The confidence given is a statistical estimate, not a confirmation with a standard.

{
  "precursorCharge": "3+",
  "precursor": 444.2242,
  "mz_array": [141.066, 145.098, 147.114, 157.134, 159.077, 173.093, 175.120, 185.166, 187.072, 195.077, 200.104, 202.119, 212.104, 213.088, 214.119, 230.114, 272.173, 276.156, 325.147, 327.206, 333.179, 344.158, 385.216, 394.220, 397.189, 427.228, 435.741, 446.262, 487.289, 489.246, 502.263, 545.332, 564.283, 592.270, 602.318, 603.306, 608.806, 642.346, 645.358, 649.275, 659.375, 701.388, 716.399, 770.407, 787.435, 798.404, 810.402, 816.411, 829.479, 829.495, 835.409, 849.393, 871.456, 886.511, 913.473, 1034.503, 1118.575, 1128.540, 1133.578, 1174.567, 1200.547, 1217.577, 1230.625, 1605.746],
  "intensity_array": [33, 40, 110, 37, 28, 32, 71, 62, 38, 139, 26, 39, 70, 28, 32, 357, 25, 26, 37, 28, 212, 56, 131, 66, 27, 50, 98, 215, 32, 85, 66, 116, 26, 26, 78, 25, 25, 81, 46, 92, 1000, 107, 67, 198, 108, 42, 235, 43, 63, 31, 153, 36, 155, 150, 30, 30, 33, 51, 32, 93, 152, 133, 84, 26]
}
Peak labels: nothing assigned
Sequences that fit: no peptide assigned
Neutral mass: 1329.651 Da

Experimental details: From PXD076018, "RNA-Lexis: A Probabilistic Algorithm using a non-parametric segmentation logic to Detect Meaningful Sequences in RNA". Sampled organism(s): Homo sapiens. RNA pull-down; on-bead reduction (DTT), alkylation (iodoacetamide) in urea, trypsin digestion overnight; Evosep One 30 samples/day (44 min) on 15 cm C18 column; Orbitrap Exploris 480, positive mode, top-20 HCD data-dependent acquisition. For digestion, trypsin was used. Data were collected on Orbitrap Exploris 480. The peak lists were processed by MaxQuant, which moves fragments of known charge to their 1+ m/z.